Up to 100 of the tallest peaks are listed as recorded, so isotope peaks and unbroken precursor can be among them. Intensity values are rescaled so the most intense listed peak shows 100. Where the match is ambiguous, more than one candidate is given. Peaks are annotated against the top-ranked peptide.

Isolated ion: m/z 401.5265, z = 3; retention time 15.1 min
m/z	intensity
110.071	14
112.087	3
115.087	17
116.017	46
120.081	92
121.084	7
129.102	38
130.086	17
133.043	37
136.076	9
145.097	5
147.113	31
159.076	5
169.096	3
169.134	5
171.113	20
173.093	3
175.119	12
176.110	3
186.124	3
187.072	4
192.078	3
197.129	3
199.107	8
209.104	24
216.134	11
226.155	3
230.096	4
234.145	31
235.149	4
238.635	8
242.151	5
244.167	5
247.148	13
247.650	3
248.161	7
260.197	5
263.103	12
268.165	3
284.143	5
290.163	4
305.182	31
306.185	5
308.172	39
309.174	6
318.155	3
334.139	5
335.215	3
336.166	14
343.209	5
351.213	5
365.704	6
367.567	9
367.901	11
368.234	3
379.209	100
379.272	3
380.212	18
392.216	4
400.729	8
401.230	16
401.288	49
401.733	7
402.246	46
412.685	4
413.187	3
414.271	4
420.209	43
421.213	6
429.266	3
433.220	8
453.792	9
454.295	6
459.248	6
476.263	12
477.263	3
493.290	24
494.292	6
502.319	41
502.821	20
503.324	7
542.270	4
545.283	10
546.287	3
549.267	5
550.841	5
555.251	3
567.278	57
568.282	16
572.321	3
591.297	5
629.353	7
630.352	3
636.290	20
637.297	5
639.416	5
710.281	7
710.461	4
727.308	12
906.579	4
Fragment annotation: y1 +K = 147.113, y2 +S = 234.145, y3 +A = 305.182, y4 +D = 420.209, y5 +F = 567.278, y5++ = 284.143, y6 +C[Carbamidomethyl] = 727.308, y7++ +P = 412.685, b2 +AH = 209.104, b3 +V = 308.172, b4 +A = 379.209, b5 +P = 476.263, b5++ = 238.635, b6 +C[Carbamidomethyl] = 636.290, y1-H2O = 129.102, y1-NH3 = 130.086, y2-H2O = 216.134, y5-H2O = 549.267, y6-NH3 = 710.281, b3-H2O = 290.163, a4 = 351.213, int. AS = 159.076, int. AP = 169.096, int. VA = 171.113, int. DA = 187.072, int. FD = 263.103, int. VAP = 268.165, int. FDA = 334.139, imm. H = 110.071, imm. F = 120.081, imm. C(cam) = 133.043, imm. F iso1 = 121.084, y2 iso1 = 235.149, y3 iso1 = 306.185, b3 iso1 = 309.174, b4 iso1 = 380.212, y7++ iso1 = 413.187, y4 iso1 = 421.213, b5 iso1 = 477.263, y5 iso1 = 568.282, b6 iso1 = 637.297
ID: AHVAPC[Carbamidomethyl]FDASK
Estimated confidence: 0.99
Molecular formula: C52H79N15O16S; Matched intensity: 59%; Bonds covered: 9 of 10; Source protein: Filamin-A (Flna, Q8BTM8)

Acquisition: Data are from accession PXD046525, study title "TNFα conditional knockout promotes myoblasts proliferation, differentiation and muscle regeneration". Biological source: Mus musculus. The enzyme used for digestion was trypsin. The instrument in this experiment was Orbitrap Exploris 480; ions were fragmented by HCD.